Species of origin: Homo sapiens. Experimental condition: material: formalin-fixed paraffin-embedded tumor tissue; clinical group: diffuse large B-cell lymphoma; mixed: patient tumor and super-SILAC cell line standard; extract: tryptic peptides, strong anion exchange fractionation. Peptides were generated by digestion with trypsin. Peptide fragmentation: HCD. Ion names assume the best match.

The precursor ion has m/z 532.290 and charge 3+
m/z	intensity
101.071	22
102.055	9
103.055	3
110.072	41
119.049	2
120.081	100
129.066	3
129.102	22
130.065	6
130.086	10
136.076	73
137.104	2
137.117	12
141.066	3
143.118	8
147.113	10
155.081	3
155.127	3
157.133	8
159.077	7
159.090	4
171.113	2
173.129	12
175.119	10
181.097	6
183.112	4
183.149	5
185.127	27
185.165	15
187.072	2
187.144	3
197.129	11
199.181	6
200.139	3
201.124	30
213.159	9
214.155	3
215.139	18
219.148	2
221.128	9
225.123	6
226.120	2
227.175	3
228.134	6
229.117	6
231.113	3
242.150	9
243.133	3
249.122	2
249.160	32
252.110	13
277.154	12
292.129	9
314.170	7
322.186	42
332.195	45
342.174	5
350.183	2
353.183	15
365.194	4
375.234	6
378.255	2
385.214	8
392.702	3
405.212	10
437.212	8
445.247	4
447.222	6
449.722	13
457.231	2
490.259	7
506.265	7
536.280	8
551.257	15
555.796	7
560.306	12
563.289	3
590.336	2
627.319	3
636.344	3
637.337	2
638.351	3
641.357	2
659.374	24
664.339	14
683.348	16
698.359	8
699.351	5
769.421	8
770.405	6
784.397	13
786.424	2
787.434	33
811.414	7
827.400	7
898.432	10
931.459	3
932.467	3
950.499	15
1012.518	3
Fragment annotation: 175.119 [y1 +R]; 375.234 [y3 +SL]; 490.259 [y4 +D]; 627.319 [y5 +H]; 698.359 [y6 +A]; 827.400 [y7 +E]; 898.432 [y8 +A]; 449.722 [y8^2]; 506.265 [y9^2 +L]; 555.796 [y10^2 +V]; 243.133 [b2 +EL]; 225.123 [b2-H2O]; 353.183 [b3-H2O]; 102.055 [a1]; 215.139 [a2]; 101.071 [imm. Q]; 110.072 [imm. H]
Best hit: ELQLVLAEAHDSLR selected as M+1 (0.90)
PTMs: none; Cleavages seen: 10 of 13; Species: Homo sapiens; Neutral mass: 1593.848 Da (M+1 peak)